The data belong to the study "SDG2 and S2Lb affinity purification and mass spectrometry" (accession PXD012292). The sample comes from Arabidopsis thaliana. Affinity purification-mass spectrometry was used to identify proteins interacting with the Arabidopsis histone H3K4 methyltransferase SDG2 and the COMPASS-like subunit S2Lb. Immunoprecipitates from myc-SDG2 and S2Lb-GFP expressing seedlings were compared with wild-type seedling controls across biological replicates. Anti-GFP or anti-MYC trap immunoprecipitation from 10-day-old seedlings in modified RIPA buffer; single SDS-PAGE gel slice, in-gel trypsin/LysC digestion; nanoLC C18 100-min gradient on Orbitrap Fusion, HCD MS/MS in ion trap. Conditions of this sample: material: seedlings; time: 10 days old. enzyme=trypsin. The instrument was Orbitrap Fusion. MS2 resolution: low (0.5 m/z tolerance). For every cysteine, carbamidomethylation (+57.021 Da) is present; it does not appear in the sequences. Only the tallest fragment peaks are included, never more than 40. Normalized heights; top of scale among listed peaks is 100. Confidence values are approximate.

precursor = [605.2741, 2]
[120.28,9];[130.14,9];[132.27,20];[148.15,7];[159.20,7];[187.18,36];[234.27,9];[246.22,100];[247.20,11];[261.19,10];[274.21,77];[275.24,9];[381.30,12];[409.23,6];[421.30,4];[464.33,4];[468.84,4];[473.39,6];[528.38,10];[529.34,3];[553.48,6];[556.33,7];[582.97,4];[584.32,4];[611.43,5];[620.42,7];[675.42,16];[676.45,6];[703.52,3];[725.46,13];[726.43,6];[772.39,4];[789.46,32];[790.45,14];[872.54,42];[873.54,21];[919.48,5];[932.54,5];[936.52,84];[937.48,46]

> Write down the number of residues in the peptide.
It contains 9 residues.

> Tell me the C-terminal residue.
Lysine, symbol K.

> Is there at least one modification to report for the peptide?
Yes. Modification(s): oxidation on M6.

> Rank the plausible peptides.
#1 SWFNFM[+15.9949]FSK	firm

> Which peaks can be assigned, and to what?
imm(F) at 120.28; y1-NH3 at 130.14; imm(W) at 159.20; y2 at 234.27; a2 at 246.22; b2 at 274.21; y3 at 381.30; b3 at 421.30; y7++ at 468.84; y4 at 528.38; y4 13C at 529.34; y5 at 675.42; y5 13C at 676.45; y6-NH3 at 772.39; y6 at 789.46; y6 13C at 790.45; y7-NH3 at 919.48; y7 at 936.52; y7 13C at 937.48

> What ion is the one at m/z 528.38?
For m/z 528.38, the assignment is y4: the last 4 residues (MFSK), charge 1+.